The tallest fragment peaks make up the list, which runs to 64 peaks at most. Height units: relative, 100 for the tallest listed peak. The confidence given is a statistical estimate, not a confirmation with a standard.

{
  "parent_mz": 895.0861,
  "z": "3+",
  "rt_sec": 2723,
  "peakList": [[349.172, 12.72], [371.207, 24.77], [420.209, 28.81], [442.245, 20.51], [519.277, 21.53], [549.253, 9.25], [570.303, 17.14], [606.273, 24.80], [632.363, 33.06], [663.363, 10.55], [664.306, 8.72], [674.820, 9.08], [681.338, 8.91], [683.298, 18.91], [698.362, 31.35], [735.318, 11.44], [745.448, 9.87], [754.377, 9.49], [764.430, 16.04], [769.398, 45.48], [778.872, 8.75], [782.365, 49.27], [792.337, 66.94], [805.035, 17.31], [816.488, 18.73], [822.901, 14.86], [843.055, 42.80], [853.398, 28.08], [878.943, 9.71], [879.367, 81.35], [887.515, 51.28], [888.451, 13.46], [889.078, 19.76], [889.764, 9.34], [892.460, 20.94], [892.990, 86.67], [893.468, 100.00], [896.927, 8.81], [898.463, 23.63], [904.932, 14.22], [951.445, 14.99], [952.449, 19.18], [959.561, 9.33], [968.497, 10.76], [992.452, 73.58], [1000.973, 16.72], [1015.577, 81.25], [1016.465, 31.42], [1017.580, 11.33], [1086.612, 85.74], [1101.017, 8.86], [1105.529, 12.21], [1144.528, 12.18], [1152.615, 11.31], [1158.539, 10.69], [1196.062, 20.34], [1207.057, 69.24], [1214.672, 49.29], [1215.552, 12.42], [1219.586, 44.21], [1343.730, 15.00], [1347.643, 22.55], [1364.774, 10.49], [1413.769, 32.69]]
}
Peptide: not identified
Measured neutral mass: 2682.236 Da

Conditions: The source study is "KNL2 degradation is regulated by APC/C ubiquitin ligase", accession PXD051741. The origin of the sample is Arabidopsis thaliana. Conditions of this sample: extract: IgG bead affinity purification, in-gel tryptic digest. Digestion: trypsin. Measurements were performed with maXis as the instrument.